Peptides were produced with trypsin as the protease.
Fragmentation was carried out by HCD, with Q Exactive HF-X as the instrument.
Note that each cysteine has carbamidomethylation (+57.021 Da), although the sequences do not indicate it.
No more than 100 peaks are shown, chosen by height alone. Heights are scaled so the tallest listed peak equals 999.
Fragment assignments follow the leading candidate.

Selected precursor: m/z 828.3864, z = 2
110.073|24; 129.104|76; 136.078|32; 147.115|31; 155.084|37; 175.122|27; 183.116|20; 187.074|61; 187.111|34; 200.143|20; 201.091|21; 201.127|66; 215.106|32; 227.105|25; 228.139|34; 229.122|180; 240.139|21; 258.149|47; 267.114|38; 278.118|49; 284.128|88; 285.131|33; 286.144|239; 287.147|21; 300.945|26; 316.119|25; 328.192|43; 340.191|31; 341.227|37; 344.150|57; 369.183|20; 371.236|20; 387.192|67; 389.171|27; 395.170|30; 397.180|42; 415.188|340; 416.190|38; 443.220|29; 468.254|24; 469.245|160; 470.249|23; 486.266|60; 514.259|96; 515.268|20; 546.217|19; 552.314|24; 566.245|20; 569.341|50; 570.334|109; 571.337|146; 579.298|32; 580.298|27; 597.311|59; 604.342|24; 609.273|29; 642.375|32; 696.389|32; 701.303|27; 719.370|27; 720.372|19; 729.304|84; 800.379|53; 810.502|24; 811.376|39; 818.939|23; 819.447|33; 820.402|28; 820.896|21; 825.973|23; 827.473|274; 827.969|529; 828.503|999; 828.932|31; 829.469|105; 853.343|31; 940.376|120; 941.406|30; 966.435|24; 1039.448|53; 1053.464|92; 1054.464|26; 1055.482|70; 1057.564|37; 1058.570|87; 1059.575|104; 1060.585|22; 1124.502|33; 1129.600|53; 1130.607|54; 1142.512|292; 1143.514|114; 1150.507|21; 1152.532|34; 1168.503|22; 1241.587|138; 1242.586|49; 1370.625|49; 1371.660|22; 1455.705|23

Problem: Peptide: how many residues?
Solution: The peptide is 15 residues long.

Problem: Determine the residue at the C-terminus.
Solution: The residue is alanine (A).

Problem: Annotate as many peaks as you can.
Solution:
y4	469.245
y5 +Q	597.311
y9	1055.482
y10 +S	1142.512
y11 +V	1241.587
y12 +E	1370.625
b2 +AD	187.074
b3 +V	286.144
b4 +E	415.188
b5 +V	514.259
y5-H2O	579.298
y10-H2O	1124.502
b4-H2O	397.180
a3	258.149
a4	387.192
a5	486.266
int. VEV	328.192
int. DVE	344.150
int. DVEV	443.220
imm. H	110.073
b3 isotope	287.147
b4 isotope	416.190
y4 isotope	470.249
y10 isotope	1143.514
y11 isotope	1242.586

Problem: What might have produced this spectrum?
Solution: ADVEVSDEDVQHELA
ID confidence: firm, 99%